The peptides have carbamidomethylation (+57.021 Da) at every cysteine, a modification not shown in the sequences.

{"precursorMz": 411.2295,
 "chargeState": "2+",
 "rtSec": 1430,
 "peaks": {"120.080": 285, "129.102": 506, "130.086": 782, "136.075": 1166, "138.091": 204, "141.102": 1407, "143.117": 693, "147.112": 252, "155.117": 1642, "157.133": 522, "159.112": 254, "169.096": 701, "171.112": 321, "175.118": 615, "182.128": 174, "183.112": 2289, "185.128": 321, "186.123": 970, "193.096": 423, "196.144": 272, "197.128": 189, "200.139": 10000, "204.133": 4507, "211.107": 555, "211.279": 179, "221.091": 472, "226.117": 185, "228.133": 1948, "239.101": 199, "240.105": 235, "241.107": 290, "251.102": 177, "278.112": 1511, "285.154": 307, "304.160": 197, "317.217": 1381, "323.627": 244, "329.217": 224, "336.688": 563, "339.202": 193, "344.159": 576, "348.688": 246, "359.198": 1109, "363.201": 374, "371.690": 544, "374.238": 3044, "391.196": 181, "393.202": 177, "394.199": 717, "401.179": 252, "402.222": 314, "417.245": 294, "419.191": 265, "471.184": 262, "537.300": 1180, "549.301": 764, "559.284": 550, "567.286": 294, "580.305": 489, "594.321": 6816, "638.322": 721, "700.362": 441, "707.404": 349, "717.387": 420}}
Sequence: NIGNYLK
Probability: 0.75
Not ruled out: another sequence or form (prob. 0.25)
Assignments: 129.102: y1-H2O; 130.086: y1-NH3; 136.075: imm. Y; 143.117: internal-IG-CO; 147.112: y1; 171.112: internal-IG; 200.139: a2; 211.107: b2-NH3; 228.133: b2; 278.112: internal-NY; 285.154: b3; 391.196: internal-NYL; 402.222: precursor-H2O++; 537.300: y4; 594.321: y5; 707.404: y6

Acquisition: The sample derives from Actinia fragacea. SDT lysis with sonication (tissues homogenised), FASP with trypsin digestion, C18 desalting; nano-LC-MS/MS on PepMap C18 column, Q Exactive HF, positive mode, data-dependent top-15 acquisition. The protease used was trypsin. These spectra were measured on Q Exactive HF.